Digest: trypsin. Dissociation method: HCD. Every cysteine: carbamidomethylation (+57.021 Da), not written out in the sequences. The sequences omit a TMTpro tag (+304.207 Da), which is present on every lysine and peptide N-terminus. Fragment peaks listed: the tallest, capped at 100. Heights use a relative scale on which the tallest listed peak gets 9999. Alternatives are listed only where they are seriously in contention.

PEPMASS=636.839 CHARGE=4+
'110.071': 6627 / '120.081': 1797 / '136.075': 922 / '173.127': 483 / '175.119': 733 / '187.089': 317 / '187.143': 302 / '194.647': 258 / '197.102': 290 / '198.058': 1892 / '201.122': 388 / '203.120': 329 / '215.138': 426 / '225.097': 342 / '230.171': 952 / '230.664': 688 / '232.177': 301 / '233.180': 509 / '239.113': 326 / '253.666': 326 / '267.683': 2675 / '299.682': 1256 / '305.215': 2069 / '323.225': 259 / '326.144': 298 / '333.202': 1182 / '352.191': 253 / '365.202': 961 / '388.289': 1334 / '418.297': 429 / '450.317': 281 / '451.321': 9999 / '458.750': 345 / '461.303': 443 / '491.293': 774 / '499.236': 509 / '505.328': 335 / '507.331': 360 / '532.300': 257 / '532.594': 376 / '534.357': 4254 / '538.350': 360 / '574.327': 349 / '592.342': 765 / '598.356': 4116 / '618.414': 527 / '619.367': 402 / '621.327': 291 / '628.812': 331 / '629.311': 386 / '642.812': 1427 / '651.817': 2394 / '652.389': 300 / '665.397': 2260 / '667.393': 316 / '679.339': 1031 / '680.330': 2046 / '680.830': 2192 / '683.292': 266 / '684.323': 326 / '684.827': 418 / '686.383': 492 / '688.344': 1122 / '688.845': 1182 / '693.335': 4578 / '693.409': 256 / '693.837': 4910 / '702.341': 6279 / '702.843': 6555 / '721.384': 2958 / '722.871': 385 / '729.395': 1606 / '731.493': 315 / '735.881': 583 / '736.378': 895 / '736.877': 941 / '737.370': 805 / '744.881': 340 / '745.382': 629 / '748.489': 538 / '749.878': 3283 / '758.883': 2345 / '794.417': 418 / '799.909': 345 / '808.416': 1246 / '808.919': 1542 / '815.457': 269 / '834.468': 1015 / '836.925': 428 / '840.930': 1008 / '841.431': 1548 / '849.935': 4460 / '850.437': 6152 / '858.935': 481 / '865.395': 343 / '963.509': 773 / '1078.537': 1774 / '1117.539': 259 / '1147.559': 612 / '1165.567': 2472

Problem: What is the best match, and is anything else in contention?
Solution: WTEIEDSHTLVTVMM(+15.99)K
ID confidence: confident
Next best: nothing close

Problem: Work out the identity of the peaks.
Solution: imm(H) = 110.071, int VT-CO = 173.127, int TL-CO = 187.143, int SH-CO = 197.102, int VT = 201.122, int TL = 215.138, int SH = 225.097, int HT = 239.113, y2-CH4SO²⁺ = 267.683, y2²⁺ = 299.682, tag ion = 305.215, int SHT = 326.144, y3-CH4SO²⁺ = 333.202, y3²⁺ = 365.202, y1 = 451.321, b1 = 491.293, y2-CH4SO = 534.357, b2-H2O = 574.327, b2 = 592.342, y2 = 598.356, b8-H2O²⁺ = 642.812, b8²⁺ = 651.817, y3-CH4SO = 665.397, b9-H2O²⁺ = 693.335, b9-H2O²⁺ iso1 = 693.837, b9²⁺ = 702.341, b9²⁺ iso1 = 702.843, b3 = 721.384, y3 = 729.395, b10-H2O²⁺ = 749.878, b10²⁺ = 758.883, b11²⁺ = 808.416, b11²⁺ iso1 = 808.919, b4 = 834.468, b12-H2O²⁺ = 849.935, b12-H2O²⁺ iso1 = 850.437, b12²⁺ = 858.935, b5 = 963.509, b6 = 1078.537, b7-H2O = 1147.559, b7 = 1165.567

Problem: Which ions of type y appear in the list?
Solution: y1, y2 and y3.

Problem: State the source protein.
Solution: FAST kinase domain-containing protein 4 (TBRG4, Q969Z0), residues 215 to 230.

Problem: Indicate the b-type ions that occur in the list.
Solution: b1, b2, b3, b4, b5, b6, b7, b8, b9, b10, b11 and b12.

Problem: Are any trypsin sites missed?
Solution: No missed sites.